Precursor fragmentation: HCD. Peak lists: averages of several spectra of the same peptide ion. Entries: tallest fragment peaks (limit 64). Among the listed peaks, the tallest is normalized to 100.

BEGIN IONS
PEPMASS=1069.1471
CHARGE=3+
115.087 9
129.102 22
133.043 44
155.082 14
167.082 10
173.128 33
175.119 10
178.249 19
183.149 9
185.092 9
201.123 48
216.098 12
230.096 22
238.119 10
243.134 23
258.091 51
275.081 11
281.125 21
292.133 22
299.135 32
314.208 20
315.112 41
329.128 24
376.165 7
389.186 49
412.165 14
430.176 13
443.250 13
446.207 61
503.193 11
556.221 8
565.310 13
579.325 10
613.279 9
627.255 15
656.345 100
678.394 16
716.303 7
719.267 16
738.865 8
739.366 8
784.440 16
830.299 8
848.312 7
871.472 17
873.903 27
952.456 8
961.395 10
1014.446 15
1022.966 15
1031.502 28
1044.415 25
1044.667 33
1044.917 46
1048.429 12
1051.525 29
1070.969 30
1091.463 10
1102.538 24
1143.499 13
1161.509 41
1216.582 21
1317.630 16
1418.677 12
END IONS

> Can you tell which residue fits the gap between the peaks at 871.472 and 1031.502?
The match is cysteine (C) with carbamidomethylation: gap 160.030, residue mass 160.031.

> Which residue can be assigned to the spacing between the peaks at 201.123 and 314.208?
gap=113.085; residue=leucine or isoleucine (L/I); residue mass=113.084

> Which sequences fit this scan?
#1 SLLESEDC[Carbamidomethyl]NLPSNPC[Carbamidomethyl]ATTNAC[Carbamidomethyl]SKPIGPC[Carbamidomethyl]L [99%]

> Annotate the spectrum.
y6 656.345; y4 446.207; int. PC[Carbamidomethyl] 258.091; y3 389.186; b2 201.123; imm. C(cam) 133.043; b10 1161.509; int. GPC[Carbamidomethyl] 315.112; a2 173.128; int. PSN 299.135; y9 1031.502; y16++ 873.903; int. PC[Carbamidomethyl]A 329.128; y10 1102.538; int. LE 243.134; int. PC[Carbamidomethyl]-CO 230.096; y2 292.133; y11 1216.582; int. PSN-H2O 281.125; b3 314.208; y8 871.472; y7 784.440; y12 1317.630; int. PSNPC[Carbamidomethyl]A 627.255; y19++ 1022.966; int. GP 155.082; int. PC[Carbamidomethyl]AT 430.176; b10-H2O 1143.499; b4 443.250; y13 1418.677; b9 1048.429; int. TN 216.098; int. C[Carbamidomethyl]N 275.081; int. DC[Carbamidomethyl]NL 503.193; int. PS-H2O 167.082; int. PS 185.092; int. PSNPC[Carbamidomethyl] 556.221; int. C[Carbamidomethyl]SK 376.165

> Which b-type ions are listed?
b2, b3, b4, b9 and b10.

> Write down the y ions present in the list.
y2, y3, y4, y6, y7, y8, y9, y10, y11, y12, y13, y16 and y19.

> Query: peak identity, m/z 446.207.
What appears at m/z 446.207 is y4, namely the last 4 residues (GPCL), charge 1+.